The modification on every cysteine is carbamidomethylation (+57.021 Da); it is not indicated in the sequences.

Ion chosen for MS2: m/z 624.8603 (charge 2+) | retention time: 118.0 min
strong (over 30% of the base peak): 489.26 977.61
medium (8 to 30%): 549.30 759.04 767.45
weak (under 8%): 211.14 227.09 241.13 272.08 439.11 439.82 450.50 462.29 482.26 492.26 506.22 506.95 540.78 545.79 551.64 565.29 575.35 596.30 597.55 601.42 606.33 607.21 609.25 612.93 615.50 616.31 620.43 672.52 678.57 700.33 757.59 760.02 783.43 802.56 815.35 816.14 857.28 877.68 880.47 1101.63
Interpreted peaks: 492.26 -> y4 | 549.30 -> y5 | 767.45 -> y7 | 880.47 -> y8 | 977.61 -> y9 | 489.26 -> y9^2 | 545.79 -> y10^2 | 272.08 -> b3 | 700.33 -> b7
Possible sequences:
* TGIPIFAGGFIR (0.99)
Modified residues: none
Molecular formula: C60H93N15O14
Error: +2.7 ppm
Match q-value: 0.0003
Protein's organism: Bacillus subtilis
Observed mass: 1247.706 Da

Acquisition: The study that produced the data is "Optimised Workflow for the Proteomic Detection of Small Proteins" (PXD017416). The sample originates from Bacillus subtilis subsp. subtilis str. 168. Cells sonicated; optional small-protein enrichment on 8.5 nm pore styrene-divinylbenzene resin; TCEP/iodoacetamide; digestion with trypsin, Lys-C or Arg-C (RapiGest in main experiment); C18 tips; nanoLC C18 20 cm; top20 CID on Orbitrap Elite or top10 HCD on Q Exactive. Sample details: strain: 168 trp+; material: cells; extract: trypsin digest; method: LTQ Orbitrap Elite, CID. Proteolysis was carried out with trypsin. The spectra were recorded with CID fragmentation. The fragment scans are low resolution (about ±0.5 m/z).